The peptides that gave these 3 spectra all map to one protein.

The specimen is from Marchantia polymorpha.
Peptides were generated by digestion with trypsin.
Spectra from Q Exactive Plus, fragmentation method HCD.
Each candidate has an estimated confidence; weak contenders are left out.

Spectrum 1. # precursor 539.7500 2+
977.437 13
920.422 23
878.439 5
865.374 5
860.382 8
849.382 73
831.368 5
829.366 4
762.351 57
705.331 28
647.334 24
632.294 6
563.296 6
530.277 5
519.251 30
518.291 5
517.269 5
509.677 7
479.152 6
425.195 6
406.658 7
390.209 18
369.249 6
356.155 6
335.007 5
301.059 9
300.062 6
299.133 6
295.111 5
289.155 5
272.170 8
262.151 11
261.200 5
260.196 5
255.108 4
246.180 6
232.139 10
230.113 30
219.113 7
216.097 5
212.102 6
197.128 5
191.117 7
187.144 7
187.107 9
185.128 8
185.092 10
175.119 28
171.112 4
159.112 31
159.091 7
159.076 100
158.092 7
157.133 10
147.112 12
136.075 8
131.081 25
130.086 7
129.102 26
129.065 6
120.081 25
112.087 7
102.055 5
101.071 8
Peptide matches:
- TGASGWEQSR, probability 0.99
Annotated peaks:
m/z 101.07: imm. Q
m/z 102.06: imm. E
m/z 112.09: imm. R-NH3
m/z 129.07: internal GA
m/z 131.08: a2+
m/z 158.09: y1-NH3+
m/z 159.08: b2+
m/z 159.09: imm. W
m/z 175.12: y1+
m/z 212.10: b3-H2O+
m/z 216.10: internal QS
m/z 230.11: b3+
m/z 262.15: y2+
m/z 299.13: b4-H2O+
m/z 356.16: b5-H2O+
m/z 390.21: y3+
m/z 425.20: y7++
m/z 519.25: y4+
m/z 705.33: y5+
m/z 762.35: y6+
m/z 831.37: y7-H2O+
m/z 849.38: y7+
m/z 920.42: y8+
m/z 977.44: y9+

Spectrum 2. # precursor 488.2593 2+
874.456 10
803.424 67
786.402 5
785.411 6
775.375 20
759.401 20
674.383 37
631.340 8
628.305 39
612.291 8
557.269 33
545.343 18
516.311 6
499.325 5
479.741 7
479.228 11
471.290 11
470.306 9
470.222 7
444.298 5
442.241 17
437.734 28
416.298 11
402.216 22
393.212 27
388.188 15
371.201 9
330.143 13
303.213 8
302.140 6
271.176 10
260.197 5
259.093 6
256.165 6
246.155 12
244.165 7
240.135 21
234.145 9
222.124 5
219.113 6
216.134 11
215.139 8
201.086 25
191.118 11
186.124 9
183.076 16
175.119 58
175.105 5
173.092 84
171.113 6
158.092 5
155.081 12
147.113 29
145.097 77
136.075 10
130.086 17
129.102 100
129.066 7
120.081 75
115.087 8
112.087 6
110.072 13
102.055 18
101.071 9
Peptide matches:
- TAEEELKR, probability 0.99
Annotated peaks:
m/z 102.06: imm. E
m/z 112.09: imm. R-NH3
m/z 145.10: a2+
m/z 155.08: b2-H2O+
m/z 158.09: y1-NH3+
m/z 173.09: b2+
m/z 175.12: y1+
m/z 183.08: internal AE-H2O
m/z 201.09: internal AE
m/z 259.09: internal EE
m/z 303.21: y2+
m/z 393.21: y6-H2O++
m/z 402.22: y6++
m/z 416.30: y3+
m/z 437.73: y7++
m/z 479.74: precursor-NH3++
m/z 545.34: y4+
m/z 674.38: y5+
m/z 785.41: y6-H2O+
m/z 786.40: y6-NH3+
m/z 803.42: y6+
m/z 874.46: y7+

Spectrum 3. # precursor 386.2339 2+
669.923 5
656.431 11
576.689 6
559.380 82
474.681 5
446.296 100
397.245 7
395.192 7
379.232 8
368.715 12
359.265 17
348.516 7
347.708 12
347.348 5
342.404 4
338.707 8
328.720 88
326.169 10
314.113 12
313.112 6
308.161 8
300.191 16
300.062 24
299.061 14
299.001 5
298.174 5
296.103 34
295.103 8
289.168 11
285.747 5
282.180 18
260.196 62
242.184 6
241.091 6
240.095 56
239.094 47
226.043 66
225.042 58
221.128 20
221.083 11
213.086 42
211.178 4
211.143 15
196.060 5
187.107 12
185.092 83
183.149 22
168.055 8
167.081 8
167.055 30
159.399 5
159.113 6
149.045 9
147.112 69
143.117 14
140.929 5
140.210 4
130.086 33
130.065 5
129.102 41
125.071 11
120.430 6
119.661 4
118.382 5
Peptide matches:
- DPLSVLK, probability 0.99
Annotated peaks:
m/z 129.10: y1-H2O+
m/z 130.09: y1-NH3+
m/z 147.11: y1+
m/z 159.11: internal SV-CO
m/z 183.15: internal PL-CO
m/z 185.09: a2+
m/z 187.11: internal SV
m/z 211.14: internal PL
m/z 213.09: b2+
m/z 242.18: y2-H2O+
m/z 260.20: y2+
m/z 282.18: internal LSV-H2O
m/z 298.17: a3+
m/z 300.19: internal LSV
m/z 308.16: b3-H2O+
m/z 326.17: b3+
m/z 328.72: y6++
m/z 359.27: y3+
m/z 395.19: b4-H2O+
m/z 397.25: internal PLSV
m/z 446.30: y4+
m/z 559.38: y5+
m/z 656.43: y6+

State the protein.
S1 motif domain-containing protein (AXG93_4448s1170, A0A176VE59).